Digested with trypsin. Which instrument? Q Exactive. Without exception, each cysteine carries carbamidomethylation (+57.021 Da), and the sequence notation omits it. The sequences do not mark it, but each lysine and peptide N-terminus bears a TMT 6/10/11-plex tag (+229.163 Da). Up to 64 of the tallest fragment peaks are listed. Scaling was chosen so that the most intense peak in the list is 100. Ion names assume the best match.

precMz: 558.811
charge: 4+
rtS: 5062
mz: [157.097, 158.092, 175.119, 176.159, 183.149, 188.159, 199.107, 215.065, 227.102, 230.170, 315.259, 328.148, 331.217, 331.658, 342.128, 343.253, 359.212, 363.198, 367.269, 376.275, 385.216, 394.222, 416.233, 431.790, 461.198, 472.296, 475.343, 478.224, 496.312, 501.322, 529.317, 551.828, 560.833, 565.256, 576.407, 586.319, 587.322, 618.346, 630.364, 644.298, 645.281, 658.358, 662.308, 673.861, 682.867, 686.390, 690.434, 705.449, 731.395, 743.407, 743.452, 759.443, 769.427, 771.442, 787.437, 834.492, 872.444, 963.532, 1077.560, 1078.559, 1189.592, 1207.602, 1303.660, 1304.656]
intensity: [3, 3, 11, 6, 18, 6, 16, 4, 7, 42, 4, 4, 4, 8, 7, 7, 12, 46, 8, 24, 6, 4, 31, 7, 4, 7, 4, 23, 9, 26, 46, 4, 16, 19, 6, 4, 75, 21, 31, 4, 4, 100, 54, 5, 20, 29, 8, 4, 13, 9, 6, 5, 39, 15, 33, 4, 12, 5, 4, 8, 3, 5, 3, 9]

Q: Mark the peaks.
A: 658.358 [b_4+], 529.317 [b_3+], 230.170 [tag ion], 630.364 [a_4+], 416.233 [b_2+], 501.322 [a_3+], 376.275 [y_1+], 618.346 [y_6++], 682.867 [y_7++], 560.833 [y_5++], 771.442 [b_5+], 731.395 [y_8++], 359.212 [b_1+], 496.312 [y_4++], 367.269 [y_2++], 431.790 [y_3++], 342.128 [internal PED], 743.452 [a_5+], 673.861 [y_7-H2O++], 551.828 [y_5-H2O++]

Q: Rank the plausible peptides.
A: EGLELPEDEEEKK
Match probability: 99%

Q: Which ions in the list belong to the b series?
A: b1, b2, b3, b4 and b5.